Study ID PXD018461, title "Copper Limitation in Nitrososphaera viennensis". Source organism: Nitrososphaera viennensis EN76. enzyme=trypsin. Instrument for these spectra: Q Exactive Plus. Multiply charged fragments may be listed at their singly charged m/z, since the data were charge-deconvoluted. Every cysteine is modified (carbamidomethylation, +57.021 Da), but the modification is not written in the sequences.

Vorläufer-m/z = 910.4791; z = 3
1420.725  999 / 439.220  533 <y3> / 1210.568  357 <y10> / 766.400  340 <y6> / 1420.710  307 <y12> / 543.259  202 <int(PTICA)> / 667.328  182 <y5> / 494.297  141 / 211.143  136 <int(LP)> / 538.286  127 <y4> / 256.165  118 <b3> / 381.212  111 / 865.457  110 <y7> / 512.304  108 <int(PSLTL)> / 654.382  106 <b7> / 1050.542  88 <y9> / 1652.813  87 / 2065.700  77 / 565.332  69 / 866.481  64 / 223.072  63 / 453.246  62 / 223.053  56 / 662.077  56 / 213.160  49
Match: AIAPSLTLPTICAPICNAVVEVYEK (strong, 90%)
PTMs: only the fixed ones | Molecular formula: C122H201N29O37S2 | Calculated mass: 2728.4180 Da | Mass error: -0.9 ppm | Explained intensity: 60% | Cleavages seen: 10 of 24 | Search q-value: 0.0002 | Organism: Nitrososphaera viennensis | Observed mass: 2728.415 Da | Residues whose order the peaks leave open: A1-A3, P4-T7, L8-A13, P14-I15, N17-A18, Y23-K25